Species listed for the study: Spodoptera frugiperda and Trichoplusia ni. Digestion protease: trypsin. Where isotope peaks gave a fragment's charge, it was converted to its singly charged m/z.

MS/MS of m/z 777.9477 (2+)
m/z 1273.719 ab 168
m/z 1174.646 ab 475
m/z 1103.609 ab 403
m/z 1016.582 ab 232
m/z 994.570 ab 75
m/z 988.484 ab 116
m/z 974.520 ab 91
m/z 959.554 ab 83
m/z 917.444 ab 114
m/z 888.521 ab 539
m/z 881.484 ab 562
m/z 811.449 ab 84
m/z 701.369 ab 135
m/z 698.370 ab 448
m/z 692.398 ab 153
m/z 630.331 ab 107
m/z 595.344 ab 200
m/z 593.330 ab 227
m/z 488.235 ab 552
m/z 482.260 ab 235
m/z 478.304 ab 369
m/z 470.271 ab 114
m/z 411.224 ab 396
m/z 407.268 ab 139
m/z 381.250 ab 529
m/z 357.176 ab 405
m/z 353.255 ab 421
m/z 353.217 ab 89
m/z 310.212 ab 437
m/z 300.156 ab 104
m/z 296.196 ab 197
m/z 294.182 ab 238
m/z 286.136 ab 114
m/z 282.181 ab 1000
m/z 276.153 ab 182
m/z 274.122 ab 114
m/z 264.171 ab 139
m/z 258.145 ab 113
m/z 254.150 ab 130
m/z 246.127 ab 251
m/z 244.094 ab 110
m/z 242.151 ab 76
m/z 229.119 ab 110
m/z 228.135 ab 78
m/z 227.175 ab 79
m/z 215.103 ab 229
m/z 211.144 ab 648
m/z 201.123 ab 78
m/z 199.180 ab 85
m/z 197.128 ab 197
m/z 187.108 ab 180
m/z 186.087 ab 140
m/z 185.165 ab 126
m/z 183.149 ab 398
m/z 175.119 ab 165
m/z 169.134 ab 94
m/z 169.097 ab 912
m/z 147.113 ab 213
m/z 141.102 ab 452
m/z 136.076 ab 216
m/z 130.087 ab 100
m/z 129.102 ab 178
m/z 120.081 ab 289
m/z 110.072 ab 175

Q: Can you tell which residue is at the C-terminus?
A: K = lysine.

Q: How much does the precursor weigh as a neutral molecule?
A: Result 1553.881 Da; calc: (m/z − 1.00728) × 2.

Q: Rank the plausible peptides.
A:
#1 APLVASGAPVVN[Deamidated]ALFK 0.99

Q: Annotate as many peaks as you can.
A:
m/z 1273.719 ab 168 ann y13
m/z 1174.646 ab 475 ann y12
m/z 1103.609 ab 403 ann y11
m/z 1016.582 ab 232 ann y10
m/z 994.570 ab 75 ann n/a
m/z 988.484 ab 116 ann n/a
m/z 974.520 ab 91 ann n/a
m/z 959.554 ab 83 ann y9
m/z 917.444 ab 114 ann n/a
m/z 888.521 ab 539 ann y8
m/z 881.484 ab 562 ann n/a
m/z 811.449 ab 84 ann n/a
m/z 701.369 ab 135 ann n/a
m/z 698.370 ab 448 ann n/a
m/z 692.398 ab 153 ann y6
m/z 630.331 ab 107 ann n/a
m/z 595.344 ab 200 ann int. PVVN[Deamidated]AL
m/z 593.330 ab 227 ann y5
m/z 488.235 ab 552 ann n/a
m/z 482.260 ab 235 ann int. PVVN[Deamidated]A
m/z 478.304 ab 369 ann y4
m/z 470.271 ab 114 ann n/a
m/z 411.224 ab 396 ann int. PVVN[Deamidated]
m/z 407.268 ab 139 ann y3
m/z 381.250 ab 529 ann b4
m/z 357.176 ab 405 ann n/a
m/z 353.255 ab 421 ann a4
m/z 353.217 ab 89 ann n/a
m/z 310.212 ab 437 ann int. PLV
m/z 300.156 ab 104 ann int. N[Deamidated]AL
m/z 296.196 ab 197 ann int. PVV
m/z 294.182 ab 238 ann y2
m/z 286.136 ab 114 ann n/a
m/z 282.181 ab 1000 ann b3
m/z 276.153 ab 182 ann n/a
m/z 274.122 ab 114 ann n/a
m/z 264.171 ab 139 ann b3-H2O
m/z 258.145 ab 113 ann int. VAS
m/z 254.150 ab 130 ann n/a
m/z 246.127 ab 251 ann n/a
m/z 244.094 ab 110 ann n/a
m/z 242.151 ab 76 ann n/a
m/z 229.119 ab 110 ann n/a
m/z 228.135 ab 78 ann n/a
m/z 227.175 ab 79 ann n/a
m/z 215.103 ab 229 ann int. VN[Deamidated]
m/z 211.144 ab 648 ann int. PL
m/z 201.123 ab 78 ann n/a
m/z 199.180 ab 85 ann n/a
m/z 197.128 ab 197 ann int. PV
m/z 187.108 ab 180 ann int. VN[Deamidated]-CO
m/z 186.087 ab 140 ann n/a
m/z 185.165 ab 126 ann n/a
m/z 183.149 ab 398 ann int. PL-CO
m/z 175.119 ab 165 ann n/a
m/z 169.134 ab 94 ann int. PV-CO
m/z 169.097 ab 912 ann b2
m/z 147.113 ab 213 ann y1
m/z 141.102 ab 452 ann a2
m/z 136.076 ab 216 ann n/a
m/z 130.087 ab 100 ann y1-NH3
m/z 129.102 ab 178 ann y1-H2O
m/z 120.081 ab 289 ann immonium F
m/z 110.072 ab 175 ann n/a

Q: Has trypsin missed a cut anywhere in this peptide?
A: No site was missed.